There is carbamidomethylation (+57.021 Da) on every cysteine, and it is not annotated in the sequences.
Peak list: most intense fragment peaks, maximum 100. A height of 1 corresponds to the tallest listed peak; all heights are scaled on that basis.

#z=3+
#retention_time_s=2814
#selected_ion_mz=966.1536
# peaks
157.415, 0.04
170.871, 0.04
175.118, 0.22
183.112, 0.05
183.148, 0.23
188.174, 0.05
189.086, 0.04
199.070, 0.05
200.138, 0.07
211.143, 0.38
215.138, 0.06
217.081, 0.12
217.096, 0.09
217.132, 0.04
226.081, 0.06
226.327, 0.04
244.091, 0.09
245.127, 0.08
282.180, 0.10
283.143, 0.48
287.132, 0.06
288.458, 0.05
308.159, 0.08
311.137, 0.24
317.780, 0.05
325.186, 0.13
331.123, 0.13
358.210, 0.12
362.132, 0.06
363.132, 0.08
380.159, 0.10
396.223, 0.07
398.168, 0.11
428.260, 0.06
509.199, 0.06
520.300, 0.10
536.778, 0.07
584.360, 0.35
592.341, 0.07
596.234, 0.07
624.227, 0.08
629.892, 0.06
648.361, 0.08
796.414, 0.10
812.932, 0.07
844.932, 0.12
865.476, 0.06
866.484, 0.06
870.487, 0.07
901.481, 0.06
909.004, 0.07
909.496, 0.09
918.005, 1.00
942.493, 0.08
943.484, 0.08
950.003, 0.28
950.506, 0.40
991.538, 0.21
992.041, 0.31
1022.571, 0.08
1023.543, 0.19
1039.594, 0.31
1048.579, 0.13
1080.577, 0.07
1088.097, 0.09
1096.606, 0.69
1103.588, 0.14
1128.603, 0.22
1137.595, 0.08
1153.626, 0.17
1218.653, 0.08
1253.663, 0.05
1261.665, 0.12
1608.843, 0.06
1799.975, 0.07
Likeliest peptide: FYSENPLFPIANTIADINIDM[Oxidation]IGRR
Estimated probability: 0.90
Not ruled out: nothing close
Mods: oxidation on M21 | Elemental formula: C130H202N34O39S | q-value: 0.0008 | From protein: Peptidase family M28 (Fjoh_4661, A5FAV9) | Residues: 195-219 | Taxon: Flavobacterium johnsoniae | Residues whose order the peaks leave open: F1-Y2, E4-N5, P6-L7, A11-D16, I17-D20, M21-R24
Fragment assignments:
- y1, 175.118
- y5, 648.361
- y9, 1103.588
- y15++, 844.932
- y16++, 901.481
- y17++, 950.003
- y18++, 1023.543
- y20++, 1128.603
- b2, 311.137
- b3, 398.168
- y5-CH4SO, 584.360
- y9-CH4SO, 1039.594
- y15-CH4SO++, 812.932
- y17-CH4SO++, 918.005
- y18-CH4SO++, 991.538
- y20-CH4SO++, 1096.606
- b3-H2O, 380.159
- b4-H2O, 509.199
- b5-NH3, 624.227
- a2, 283.143
- internal PIA, 282.180
- internal ANT, 287.132
- internal NPL, 325.186
- internal SEN, 331.123
- internal PLF, 358.210
- internal PIAN, 396.223
- y17++ isotope, 950.506
- y18-CH4SO++ isotope, 992.041

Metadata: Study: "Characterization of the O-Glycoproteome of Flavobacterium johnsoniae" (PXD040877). Species of origin: Flavobacterium johnsoniae UW101. Conditions of this sample: strain: UW101; material: soluble fraction; extract: SDS-PAGE gel bands, trypsin digest. Digestion was done with trypsin. MS/MS acquired on Orbitrap Fusion Lumos.